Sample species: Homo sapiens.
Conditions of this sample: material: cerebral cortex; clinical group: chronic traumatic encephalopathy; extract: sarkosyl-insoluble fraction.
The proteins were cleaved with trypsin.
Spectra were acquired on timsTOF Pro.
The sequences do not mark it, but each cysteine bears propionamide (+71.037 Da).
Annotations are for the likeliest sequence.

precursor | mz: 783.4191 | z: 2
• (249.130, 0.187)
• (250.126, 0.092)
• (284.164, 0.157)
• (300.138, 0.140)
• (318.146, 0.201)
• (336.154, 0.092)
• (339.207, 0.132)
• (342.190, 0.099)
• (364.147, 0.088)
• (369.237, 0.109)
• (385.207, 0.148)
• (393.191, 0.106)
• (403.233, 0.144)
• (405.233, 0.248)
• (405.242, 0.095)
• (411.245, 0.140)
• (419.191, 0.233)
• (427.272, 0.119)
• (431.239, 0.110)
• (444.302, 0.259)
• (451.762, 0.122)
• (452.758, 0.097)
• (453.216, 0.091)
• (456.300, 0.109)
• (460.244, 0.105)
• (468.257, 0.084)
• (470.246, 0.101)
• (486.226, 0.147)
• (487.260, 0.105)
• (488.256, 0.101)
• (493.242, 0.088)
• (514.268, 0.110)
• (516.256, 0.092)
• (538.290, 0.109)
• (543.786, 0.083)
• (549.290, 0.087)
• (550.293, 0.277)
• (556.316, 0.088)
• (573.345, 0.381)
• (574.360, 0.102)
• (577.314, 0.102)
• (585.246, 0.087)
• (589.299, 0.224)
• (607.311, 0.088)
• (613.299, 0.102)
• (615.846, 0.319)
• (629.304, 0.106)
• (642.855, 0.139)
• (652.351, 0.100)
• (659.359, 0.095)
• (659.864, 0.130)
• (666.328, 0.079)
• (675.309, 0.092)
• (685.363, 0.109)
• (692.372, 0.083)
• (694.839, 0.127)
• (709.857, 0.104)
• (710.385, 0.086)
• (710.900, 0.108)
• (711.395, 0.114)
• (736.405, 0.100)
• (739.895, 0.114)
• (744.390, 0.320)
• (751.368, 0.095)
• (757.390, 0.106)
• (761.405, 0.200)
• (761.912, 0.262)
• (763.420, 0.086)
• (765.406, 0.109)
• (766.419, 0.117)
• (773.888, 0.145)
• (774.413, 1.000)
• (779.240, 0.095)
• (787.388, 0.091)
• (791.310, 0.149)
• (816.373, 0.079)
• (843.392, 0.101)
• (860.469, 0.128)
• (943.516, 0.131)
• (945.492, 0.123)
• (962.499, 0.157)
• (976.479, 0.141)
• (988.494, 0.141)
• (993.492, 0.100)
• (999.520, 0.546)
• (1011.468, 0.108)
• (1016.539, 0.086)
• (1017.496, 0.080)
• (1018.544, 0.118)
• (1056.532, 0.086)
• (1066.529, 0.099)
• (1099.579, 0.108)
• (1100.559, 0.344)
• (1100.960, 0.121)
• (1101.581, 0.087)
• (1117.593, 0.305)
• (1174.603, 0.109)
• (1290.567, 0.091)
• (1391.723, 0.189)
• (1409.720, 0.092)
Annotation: 774.413: p-H2O(2+), 999.520: y9-NH3, 573.345: y4, 1100.559: y10-NH3, 615.846: y11(2+), 1117.593: y10, 550.293: b5, 444.302: y3, 589.299: b6-H2O, 318.146: b3-H2O, 1391.723: b13, 659.864: y12(2+) iso1, 451.762: y7(2+), 427.272: y3-NH3, 685.363: y5-NH3, 1099.579: y10-H2O, 993.492: b10, 659.359: y12(2+), 751.368: b8, 336.154: b3, 556.316: y4-NH3, 607.311: b6, 1016.539: y9
Likeliest peptide: FTSLTGGSLEELRR
How sure: confident
Modified residues: none; Calculated mass: 1564.8209 Da; Error: +1.7 ppm; Explained intensity: 37%; Taxon: Homo sapiens; Specificity: one end was not made by the enzyme; Stretches of unproven order: F1-T2, L9-E10, L12-R13